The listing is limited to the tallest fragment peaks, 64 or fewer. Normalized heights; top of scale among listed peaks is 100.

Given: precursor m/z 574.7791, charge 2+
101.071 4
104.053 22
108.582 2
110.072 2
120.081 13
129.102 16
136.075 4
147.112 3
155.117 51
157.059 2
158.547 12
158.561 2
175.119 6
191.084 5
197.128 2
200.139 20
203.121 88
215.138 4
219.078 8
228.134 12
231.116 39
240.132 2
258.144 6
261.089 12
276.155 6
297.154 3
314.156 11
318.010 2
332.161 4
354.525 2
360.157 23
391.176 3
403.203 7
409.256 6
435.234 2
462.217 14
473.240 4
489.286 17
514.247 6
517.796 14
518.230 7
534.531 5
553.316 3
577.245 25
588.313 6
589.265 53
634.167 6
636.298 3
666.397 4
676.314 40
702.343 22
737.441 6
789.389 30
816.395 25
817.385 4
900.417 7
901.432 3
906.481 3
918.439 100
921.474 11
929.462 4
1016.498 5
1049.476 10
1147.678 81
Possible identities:
- VMEIVDADEK (high)
PTMs: none; Formula: C48H81N11O19S; Calculated mass: 1147.5431 Da; Intensity explained: 49%; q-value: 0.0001; Protein match: FACT complex subunit SPT16 (SUPT16H, Q9Y5B9); Protein's organism: Homo sapiens; Precursor neutral mass: 1147.544 Da
Annotation: 918.439 -> y8; 203.121 -> a2; 676.314 -> y6; 231.116 -> b2; 789.389 -> y7; 577.245 -> y5; 360.157 -> b3; 104.053 -> imm. M; 129.102 -> y1-18; 462.217 -> y4; 261.089 -> internal ME; 1049.476 -> y9; 900.417 -> y8-18; 276.155 -> y2; 258.144 -> y2-18; 473.240 -> b4; 332.161 -> a3; 391.176 -> y3; 147.112 -> y1

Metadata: organism=Homo sapiens. The sample: strain: HCT116; material: cells; treatment: DSP crosslinking; extract: immunoprecipitation, on-bead tryptic digest. Enzymatic digestion was performed using trypsin. Mass spectrometer: Q Exactive Plus. Fragment m/z values are singly charged equivalents where a charge could be assigned, and as recorded otherwise.